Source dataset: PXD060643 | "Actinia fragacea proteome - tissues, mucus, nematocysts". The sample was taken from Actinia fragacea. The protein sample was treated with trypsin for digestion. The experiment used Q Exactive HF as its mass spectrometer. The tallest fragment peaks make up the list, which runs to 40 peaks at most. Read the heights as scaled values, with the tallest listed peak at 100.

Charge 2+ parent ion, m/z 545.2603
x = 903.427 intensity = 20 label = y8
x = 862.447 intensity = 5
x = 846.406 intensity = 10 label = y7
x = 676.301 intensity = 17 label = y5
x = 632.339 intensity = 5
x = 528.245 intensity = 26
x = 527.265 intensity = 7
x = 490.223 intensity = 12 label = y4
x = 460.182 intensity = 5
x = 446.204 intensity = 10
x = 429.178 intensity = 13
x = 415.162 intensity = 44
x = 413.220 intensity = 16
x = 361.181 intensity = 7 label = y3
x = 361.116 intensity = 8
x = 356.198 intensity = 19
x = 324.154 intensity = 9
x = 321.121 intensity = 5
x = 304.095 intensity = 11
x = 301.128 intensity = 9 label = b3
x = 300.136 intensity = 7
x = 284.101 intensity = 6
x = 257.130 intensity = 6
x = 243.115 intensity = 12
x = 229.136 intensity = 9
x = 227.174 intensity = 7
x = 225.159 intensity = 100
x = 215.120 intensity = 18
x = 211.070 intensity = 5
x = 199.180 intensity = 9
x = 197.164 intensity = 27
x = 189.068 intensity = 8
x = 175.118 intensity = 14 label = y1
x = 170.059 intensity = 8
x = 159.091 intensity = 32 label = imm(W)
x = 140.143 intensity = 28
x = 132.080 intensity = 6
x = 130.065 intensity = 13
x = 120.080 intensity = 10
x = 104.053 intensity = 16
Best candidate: WGGIWEADR
ID confidence: very strong, 99%
Close rivals: none in contention
Formula: C50H68N14O14 | Error: +1.9 ppm | Bond coverage: 7 of 8 | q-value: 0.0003 | Order not fixed by the main ion series: A7-D8